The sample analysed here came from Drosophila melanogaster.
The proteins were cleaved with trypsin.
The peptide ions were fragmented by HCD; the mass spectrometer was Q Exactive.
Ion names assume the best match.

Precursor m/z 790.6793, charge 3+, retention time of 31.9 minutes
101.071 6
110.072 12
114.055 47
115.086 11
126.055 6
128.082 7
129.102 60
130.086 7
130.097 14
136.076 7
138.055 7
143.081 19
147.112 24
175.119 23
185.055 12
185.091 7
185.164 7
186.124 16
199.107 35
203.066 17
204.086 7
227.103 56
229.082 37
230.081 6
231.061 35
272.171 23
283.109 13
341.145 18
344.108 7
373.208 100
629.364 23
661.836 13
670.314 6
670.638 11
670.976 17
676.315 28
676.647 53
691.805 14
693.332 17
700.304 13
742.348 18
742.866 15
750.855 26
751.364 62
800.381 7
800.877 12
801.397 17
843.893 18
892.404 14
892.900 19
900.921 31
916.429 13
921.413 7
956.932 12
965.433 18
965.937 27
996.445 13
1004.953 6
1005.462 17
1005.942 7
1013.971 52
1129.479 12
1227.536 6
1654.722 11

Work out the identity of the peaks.
373.208 y3; 129.102 y1-H2O; 676.647 y19^3+ M+1; 1013.971 y19^2+; 114.055 b1; 229.082 b2; 900.921 y17^2+; 676.315 y19^3+; 965.937 y18^2+ M+1; 750.855 y14^2+; 147.112 y1; 629.364 y6; 892.900 y17-NH3^2+ M+1; 965.433 y18^2+; 843.893 y16^2+; 341.145 PEN internal; 742.348 y14-NH3^2+; 693.332 y13^2+; 1005.462 y19-NH3^2+; 801.397 y8; 892.404 y17-NH3^2+; 916.429 y9; 800.877 y15^2+ M+1; 956.932 y18-NH3^2+; 800.381 y15^2+; 130.086 y1-NH3; 344.108 b3; 1004.953 y19-H2O^2+

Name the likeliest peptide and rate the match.
#1 [+42.0106]-ADDPENSVDRPTDDGDAGKPEK: 0.99